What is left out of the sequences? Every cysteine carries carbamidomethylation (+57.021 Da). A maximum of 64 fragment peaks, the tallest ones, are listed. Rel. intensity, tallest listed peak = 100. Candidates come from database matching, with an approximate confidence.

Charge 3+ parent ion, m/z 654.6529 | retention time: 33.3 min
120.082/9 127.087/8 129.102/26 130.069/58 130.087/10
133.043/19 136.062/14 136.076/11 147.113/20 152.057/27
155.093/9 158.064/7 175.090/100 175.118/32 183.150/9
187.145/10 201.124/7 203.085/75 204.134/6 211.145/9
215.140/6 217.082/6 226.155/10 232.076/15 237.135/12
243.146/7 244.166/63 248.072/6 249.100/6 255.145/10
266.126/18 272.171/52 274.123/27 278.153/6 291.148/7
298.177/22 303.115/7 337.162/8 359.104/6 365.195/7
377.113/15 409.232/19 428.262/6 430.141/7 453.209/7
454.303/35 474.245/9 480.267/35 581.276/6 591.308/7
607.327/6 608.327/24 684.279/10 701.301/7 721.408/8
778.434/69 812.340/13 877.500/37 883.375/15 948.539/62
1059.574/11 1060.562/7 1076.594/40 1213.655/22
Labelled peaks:
175.090  a2+
203.085  b2+
778.434  y7+
948.539  y9+
272.171  y2+
1076.594  y10+
877.500  y8+
480.267  y4+
175.118  y1+
274.123  b3+
608.327  y5+
1213.655  y11+
133.043  C(cam) immonium
409.232  y3+
266.126  HQ internal
232.076  AC internal
377.113  CSE internal
237.135  VH internal
1059.574  y10-NH3+
255.145  y2-NH3+
337.162  HQA internal
721.408  y6+
365.195  VHQ internal
453.209  SEVH internal
607.327  y11++
217.082  SE internal
248.072  CS internal
359.104  CSE-H2O internal
Leading candidate: MAACSEVHQAVGLQAHPR
Assignment confidence: very high
Share of listed intensity explained: 60%
Cleavages seen: 13 of 17
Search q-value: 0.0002
Protein match: Hydrogenase-4 component A (hyfA, B4EXC7)
Position in protein: 19-36
Precursor neutral mass: 1960.937 Da
Termini: one end was not made by the enzyme
Residues the ladder does not order: M1-A2, C4-V7

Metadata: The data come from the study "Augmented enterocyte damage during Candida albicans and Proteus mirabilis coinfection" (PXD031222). The study's record names Candida albicans and Proteus mirabilis HI4320. Recorded for this sample: strain: HI4320; medium: KBM cell culture medium; treatment: none (unconditioned medium); time: 5 h. Protease for the digest: trypsin. Instrument: Q Exactive HF.